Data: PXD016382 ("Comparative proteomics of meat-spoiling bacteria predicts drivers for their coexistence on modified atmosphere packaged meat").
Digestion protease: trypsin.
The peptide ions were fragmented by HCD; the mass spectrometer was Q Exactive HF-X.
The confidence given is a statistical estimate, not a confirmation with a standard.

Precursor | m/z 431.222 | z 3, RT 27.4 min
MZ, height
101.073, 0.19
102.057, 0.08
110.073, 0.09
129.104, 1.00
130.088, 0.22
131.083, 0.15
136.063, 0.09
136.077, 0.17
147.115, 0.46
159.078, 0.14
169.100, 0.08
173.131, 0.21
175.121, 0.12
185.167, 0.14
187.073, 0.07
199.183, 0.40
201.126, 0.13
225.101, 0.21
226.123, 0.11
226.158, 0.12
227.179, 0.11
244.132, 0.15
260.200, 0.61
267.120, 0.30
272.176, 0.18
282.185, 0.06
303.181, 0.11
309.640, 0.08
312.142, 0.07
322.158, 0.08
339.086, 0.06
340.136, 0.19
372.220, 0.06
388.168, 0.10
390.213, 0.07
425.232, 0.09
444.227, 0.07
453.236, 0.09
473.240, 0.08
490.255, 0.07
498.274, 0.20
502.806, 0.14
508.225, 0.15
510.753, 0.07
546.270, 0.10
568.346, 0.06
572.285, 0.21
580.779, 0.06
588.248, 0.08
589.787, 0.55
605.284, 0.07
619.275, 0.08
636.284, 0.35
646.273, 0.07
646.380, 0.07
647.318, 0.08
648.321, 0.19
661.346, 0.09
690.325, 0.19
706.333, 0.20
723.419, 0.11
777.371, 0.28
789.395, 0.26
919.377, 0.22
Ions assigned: {"y1": 147.12, "y2": 260.20, "y4": 490.26, "y5": 605.28, "y6": 706.33, "y7": 777.37, "y8^2": 453.24, "y9^2": 510.75, "y10^2": 546.27, "y11^2": 589.79, "b2": 201.13, "y1-H2O": 129.10, "y1-NH3": 130.09, "y8-H2O^2": 444.23, "y11-H2O^2": 580.78, "b10-NH3^2": 508.23, "a2": 173.13}
Proposed peptides: {"ISADKATDDDIK": 0.99}
Elemental formula: C53H90N14O23; Backbone bonds with an ion: 10 of 11; Observed mass: 1290.644 Da; Stretches of unproven order: none